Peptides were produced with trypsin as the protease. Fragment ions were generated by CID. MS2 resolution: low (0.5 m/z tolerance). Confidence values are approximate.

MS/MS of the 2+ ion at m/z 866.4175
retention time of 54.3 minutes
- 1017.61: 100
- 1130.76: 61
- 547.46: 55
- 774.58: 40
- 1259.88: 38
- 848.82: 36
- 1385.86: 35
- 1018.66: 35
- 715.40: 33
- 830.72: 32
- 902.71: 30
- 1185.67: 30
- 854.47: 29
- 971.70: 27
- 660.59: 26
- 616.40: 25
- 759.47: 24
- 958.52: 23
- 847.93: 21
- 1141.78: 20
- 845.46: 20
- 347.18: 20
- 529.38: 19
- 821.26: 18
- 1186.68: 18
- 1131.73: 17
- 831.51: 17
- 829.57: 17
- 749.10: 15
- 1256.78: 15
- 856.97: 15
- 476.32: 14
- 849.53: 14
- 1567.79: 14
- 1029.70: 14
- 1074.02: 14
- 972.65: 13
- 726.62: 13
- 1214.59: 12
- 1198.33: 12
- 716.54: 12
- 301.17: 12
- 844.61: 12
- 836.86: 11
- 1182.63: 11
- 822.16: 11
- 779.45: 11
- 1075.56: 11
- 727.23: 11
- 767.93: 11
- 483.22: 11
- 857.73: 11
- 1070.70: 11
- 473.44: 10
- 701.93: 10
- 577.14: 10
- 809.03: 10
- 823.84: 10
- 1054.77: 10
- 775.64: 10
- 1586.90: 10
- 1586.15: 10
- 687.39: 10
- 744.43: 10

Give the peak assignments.
1017.61  y9
1130.76  y10
547.46  y5
774.58  y7
1259.88  y11
1385.86  b12
1018.66  y9+i
715.40  b6
902.71  y8
1185.67  b10
660.59  y6
759.47  y13^2
958.52  b8
1186.68  b10+i
1131.73  y10+i
1256.78  b11
476.32  y4
1567.79  b14-H2O
716.54  b6+i
473.44  b4
775.64  y7+i
687.39  a6

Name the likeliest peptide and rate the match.
VDEEELDQNIAETVK
Match confidence: confident

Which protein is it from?
Transcriptional attenuator, LytR family (SAMN02745229_04043, A0A1M6G871, Butyrivibrio fibrisolvens), residues 174 to 188.

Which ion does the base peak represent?
The annotation at m/z 1017.61 is y9, which stands for the last 9 residues (DQNIAETVK), charge 1+.

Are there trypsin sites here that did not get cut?
Zero.